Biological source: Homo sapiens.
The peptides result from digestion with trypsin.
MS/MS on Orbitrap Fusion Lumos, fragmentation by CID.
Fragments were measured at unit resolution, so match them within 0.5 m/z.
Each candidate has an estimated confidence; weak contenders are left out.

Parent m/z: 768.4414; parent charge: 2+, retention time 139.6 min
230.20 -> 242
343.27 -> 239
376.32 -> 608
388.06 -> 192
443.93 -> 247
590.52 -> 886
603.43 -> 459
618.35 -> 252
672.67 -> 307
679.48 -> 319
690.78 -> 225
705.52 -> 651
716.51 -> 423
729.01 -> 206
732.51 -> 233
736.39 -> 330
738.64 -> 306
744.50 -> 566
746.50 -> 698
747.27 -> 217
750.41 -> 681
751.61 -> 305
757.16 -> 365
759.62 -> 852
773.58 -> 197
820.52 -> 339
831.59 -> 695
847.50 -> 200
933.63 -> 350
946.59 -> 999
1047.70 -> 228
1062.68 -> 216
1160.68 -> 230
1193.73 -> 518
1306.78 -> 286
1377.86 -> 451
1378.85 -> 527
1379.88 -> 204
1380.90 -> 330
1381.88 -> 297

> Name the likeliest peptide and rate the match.
[TMT6plex]-IMELDDTLK[TMT6plex] [99%]

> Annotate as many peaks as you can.
343.27 [b1]; 376.32 [y1]; 590.52 [y3]; 603.43 [b3]; 705.52 [y4]; 716.51 [b4]; 759.62 [precursor-H2O^2+]; 820.52 [y5]; 831.59 [b5]; 933.63 [y6]; 946.59 [b6]; 1047.70 [b7]; 1062.68 [y7]; 1160.68 [b8]; 1193.73 [y8]

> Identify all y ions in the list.
y1, y3, y4, y5, y6, y7 and y8.

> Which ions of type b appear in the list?
b1, b3, b4, b5, b6, b7 and b8.

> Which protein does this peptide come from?
Serine/threonine-protein phosphatase 2A catalytic subunit alpha isoform (PPP2CA, P67775), residues 275 to 283 (not unique: other genes encoding it, 1).